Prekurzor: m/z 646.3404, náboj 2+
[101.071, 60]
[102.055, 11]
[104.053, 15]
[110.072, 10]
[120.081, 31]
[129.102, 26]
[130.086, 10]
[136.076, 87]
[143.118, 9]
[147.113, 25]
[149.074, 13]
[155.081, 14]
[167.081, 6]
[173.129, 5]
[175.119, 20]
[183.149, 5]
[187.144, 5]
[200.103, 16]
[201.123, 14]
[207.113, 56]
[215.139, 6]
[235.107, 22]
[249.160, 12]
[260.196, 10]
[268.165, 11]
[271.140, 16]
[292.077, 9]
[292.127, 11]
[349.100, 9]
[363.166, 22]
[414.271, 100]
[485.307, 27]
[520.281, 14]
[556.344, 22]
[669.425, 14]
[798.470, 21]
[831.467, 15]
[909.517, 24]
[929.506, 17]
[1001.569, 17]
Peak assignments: y(1) +K (147.113) | y(2) +L (260.196) | y(4) +PG (414.271) | y(5) +A (485.307) | y(6) +A (556.344) | y(7) +I (669.425) | y(8) +E (798.470) | y(9) +M (929.506) | b(2) +AY (235.107) | b(3) +Q (363.166) | y(1)-H2O (129.102) | y(1)-NH3 (130.086) | y(10)-H2O(2+) (520.281) | a(2) (207.113) | int PG (155.081) | int PGL (268.165) | int YQ (292.127) | imm Q (101.071) | imm E (102.055) | imm M (104.053) | imm Y (136.076)
Possible identities:
1. AYQMEIAAPGLK 99%
Mods: none
Formula: C58H94N14O17S
Precursor error: +1.6 ppm
Intensity explained: 71%
Measured neutral mass: 1290.666 Da
Residues the ladder does not order: A1-Y2, P9-G10

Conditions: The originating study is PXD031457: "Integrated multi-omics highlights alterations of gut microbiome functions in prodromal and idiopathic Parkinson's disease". Conditions of this sample: organism: human gut metagenome; material: feces. Digestion protease: trypsin. MS used: Q Exactive HF.